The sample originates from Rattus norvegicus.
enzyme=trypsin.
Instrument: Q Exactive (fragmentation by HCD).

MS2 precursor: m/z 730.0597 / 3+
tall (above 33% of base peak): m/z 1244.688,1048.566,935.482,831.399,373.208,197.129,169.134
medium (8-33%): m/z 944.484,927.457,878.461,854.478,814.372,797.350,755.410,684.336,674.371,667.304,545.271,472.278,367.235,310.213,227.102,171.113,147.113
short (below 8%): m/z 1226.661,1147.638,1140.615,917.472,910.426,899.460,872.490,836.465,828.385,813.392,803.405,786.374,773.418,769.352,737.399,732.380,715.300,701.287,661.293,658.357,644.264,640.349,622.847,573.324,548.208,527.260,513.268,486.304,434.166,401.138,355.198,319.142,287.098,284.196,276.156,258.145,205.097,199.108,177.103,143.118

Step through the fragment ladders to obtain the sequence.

The precursor has m/z 730.0597 and charge 3+, which gives a neutral mass of 2187.157 Da.

The y ladder begins at 19.018 (water plus a proton) and is read from the C-terminus:
y1 147.113: +128.095 = K
y2 276.156: +129.043 = E
y3 373.208: +97.052 = P
y4 472.278: +99.070 = V
y5 573.324: +101.046 = T
y6 674.371: +101.047 = T
y8 878.461: +204.090 = a gap consistent with F + G
y9 935.482: +57.021 = G
y10 1048.566: +113.084 = L/I
y11 1147.638: +99.072 = V
y12 1244.688: +97.050 = P
Subtract the last y ion from the whole peptide (MH+): 943.48 = an unresolved gap

b series, reading in from the N-terminus, initial value a proton (1.007):
b2 171.113: +170.106 = a gap consistent with A + V, or G + L/I
b3 284.196: +113.083 = L/I
b5 513.268: +229.072 = a gap consistent with D + N
b7 684.336: +171.068 = a gap consistent with G + N
b8 831.399: +147.063 = F
b9 944.484: +113.085 = L/I

Sequence with mass gaps: [170.106]L[229.072][171.068]FLPVLG[204.090]TTVPEK. Leu and Ile weigh the same, so both are written L.

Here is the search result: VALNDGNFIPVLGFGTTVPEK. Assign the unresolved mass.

Gap 170.106 -> VA (170.106)
Gap 229.072 -> ND (229.070)
Gap 171.068 -> GN (171.064)
Gap 204.090 -> FG (204.090)
The peptide's calculated mass is 2187.158 Da.

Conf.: 99%
Fragment annotation:
143.118 → a2
147.113 → y1
169.134 → int(PV-CO)
171.113 → b2
177.103 → int(GF-CO)
197.129 → int(PV)
199.108 → int(PE-CO)
205.097 → int(GF)
227.102 → int(PE)
258.145 → y2-H2O
276.156 → y2
284.196 → b3
287.098 → int(NDG)
310.213 → int(IPV)
319.142 → int(GNF)
355.198 → y3-H2O
367.235 → int(PVLG)
373.208 → y3
401.138 → int(NDGN)
434.166 → int(DGNF)
472.278 → y4
513.268 → b5
573.324 → y5
622.847 → y12++
667.304 → b7-NH3
674.371 → y6
684.336 → b7
803.405 → a8
813.392 → b8-H2O
814.372 → b8-NH3
831.399 → b8
878.461 → y8
917.472 → y9-H2O
927.457 → b9-NH3
935.482 → y9
944.484 → b9
1048.566 → y10
1147.638 → y11
1244.688 → y12